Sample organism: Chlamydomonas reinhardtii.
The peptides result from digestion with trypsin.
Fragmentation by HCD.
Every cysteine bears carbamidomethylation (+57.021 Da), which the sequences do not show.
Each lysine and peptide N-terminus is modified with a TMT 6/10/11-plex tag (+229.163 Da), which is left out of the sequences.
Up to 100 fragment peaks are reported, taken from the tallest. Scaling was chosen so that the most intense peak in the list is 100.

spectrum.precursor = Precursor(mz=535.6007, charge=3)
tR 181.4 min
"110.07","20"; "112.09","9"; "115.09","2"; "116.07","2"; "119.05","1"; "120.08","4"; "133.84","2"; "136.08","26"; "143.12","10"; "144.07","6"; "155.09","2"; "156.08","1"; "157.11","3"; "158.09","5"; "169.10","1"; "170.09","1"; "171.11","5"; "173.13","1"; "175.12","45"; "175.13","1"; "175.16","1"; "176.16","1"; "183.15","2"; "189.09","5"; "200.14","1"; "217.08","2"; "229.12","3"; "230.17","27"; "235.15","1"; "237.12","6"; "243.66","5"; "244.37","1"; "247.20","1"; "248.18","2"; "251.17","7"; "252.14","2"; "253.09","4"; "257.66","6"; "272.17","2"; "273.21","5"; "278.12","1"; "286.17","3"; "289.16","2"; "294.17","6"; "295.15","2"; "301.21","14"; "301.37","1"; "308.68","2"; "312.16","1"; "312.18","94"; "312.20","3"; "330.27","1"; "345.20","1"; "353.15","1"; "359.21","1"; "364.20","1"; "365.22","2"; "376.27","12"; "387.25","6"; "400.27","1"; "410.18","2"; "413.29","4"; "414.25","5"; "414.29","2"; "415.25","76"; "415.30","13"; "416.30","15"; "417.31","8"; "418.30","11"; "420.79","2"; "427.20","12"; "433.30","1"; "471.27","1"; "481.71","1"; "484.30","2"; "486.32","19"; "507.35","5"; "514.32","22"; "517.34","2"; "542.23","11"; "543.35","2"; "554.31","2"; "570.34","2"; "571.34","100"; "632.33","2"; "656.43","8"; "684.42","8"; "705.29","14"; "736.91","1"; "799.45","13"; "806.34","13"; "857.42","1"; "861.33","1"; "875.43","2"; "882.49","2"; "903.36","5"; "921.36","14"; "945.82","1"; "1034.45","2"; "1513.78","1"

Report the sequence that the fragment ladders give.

The precursor ion at m/z 535.6007 carries charge 3+, so its neutral mass is 1603.780 Da.

Reading from the C-terminal end, the y series starts at water plus a proton (19.018):
y1 175.12: +156.10 = R
y2 312.18: +137.06 = H
y3 427.20: +115.02 = D
y4 542.23: +115.03 = D
y5 705.29: +163.06 = Y
y6 806.34: +101.05 = T
y7 921.36: +115.02 = D
y8 1034.45: +113.09 = L/I
Last y ion to MH+: 570.34 = a stretch that the mass alone does not identify

b-ion series, N-terminus onward, starting at 1.007 (a proton):
b1 301.21: +300.20 = A with the terminal +229.16
b2 415.25: +114.04 = N
b3 514.32: +99.07 = V
b4 571.34: +57.02 = G
b5 684.42: +113.08 = L/I
b6 799.45: +115.03 = D

Sequence matched: ANVGIDTYDDHR (theoretical mass 1603.779 Da). The mass differences alone cannot distinguish L from I.

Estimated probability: 99%
Annotated peaks:
- imm. H, 110.07
- imm. R-NH3, 112.09
- imm. Y, 136.08
- internal-GI-CO, 143.12
- y1-H2O, 157.11
- y1-NH3, 158.09
- internal-GI, 171.11
- y1, 175.12
- internal-DT-CO, 189.09
- internal-DT, 217.08
- internal-ID, 229.12
- tag ion, 230.17
- internal-DH, 253.09
- a1, 273.21
- y2-H2O, 294.17
- y2-NH3, 295.15
- b1, 301.21
- y2, 312.18
- y5++, 353.15
- a2, 387.25
- y3-NH3, 410.18
- b2, 415.25
- y3, 427.20
- a3, 486.32
- b3, 514.32
- y4, 542.23
- a4, 543.35
- b4-NH3, 554.31
- b4, 571.34
- a5, 656.43
- b5, 684.42
- y5, 705.29
- b6, 799.45
- y6, 806.34
- b7-H2O, 882.49
- y7-H2O, 903.36
- y7, 921.36
- y8, 1034.45